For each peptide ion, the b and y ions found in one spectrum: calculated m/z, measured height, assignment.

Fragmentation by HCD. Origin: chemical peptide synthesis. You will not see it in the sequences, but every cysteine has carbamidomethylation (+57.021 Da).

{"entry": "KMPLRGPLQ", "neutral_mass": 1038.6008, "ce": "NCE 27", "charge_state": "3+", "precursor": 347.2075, "ions": {"147.076": [86, "y1"],"260.143": [12, "b2"],"313.694": [6, "b5(2+)"],"342.205": [100, "b6(2+)"],"390.731": [17, "b7(2+)"],"390.740": [17, "y7(2+)"],"447.273": [25, "b8(2+)"],"683.402": [2, "b6"]}}

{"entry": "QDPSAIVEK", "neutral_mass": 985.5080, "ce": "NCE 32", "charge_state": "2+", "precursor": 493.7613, "ions": {"147.113": [23, "y1"],"244.093": [28, "b2"],"276.155": [23, "y2"],"341.146": [1, "b3"],"372.219": [100, "y7(2+)"],"375.224": [38, "y3"],"429.732": [1, "y8(2+)"],"488.308": [19, "y4"],"499.215": [1, "b5"],"559.345": [20, "y5"],"612.299": [1, "b6"],"646.377": [37, "y6"],"711.367": [1, "b7"],"743.430": [80, "y7"],"840.410": [1, "b8"],"858.457": [5, "y8"]}}

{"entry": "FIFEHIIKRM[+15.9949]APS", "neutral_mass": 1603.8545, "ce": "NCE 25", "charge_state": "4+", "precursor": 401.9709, "ions": {"106.050": [7, "y1"],"203.103": [14, "y2"],"261.160": [14, "b2"],"274.140": [1, "y3"],"353.189": [3, "y6(2+)"],"356.871": [15, "y9(3+)"],"399.885": [2, "y10(3+)"],"409.731": [7, "y7(2+)"],"448.908": [100, "y11(3+)"],"466.273": [12, "y8(2+)"],"486.603": [43, "y12(3+)"],"534.803": [43, "y9(2+)"],"577.276": [3, "y5"],"599.324": [40, "y10(2+)"],"672.858": [54, "y11(2+)"],"705.371": [3, "y6"],"818.455": [4, "y7"],"931.539": [2, "y8"]}}

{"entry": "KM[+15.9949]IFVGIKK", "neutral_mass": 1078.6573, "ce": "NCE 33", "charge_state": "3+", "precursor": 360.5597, "ions": {"138.108": [1, "y2(2+)"],"147.113": [29, "y1"],"194.650": [5, "y3(2+)"],"195.114": [7, "b3(2+)"],"223.160": [20, "y4(2+)"],"268.649": [1, "b4(2+)"],"272.694": [8, "y5(2+)"],"275.208": [87, "y2"],"276.138": [19, "b2"],"318.183": [1, "b5(2+)"],"346.229": [3, "y6(2+)"],"388.292": [10, "y3"],"389.222": [59, "b3"],"402.771": [1, "y7(2+)"],"445.313": [100, "y4"],"476.288": [2, "y8(2+)"],"536.290": [37, "b4"],"544.382": [18, "y5"],"635.359": [1, "b5"],"691.450": [7, "y6"],"804.534": [1, "y7"]}}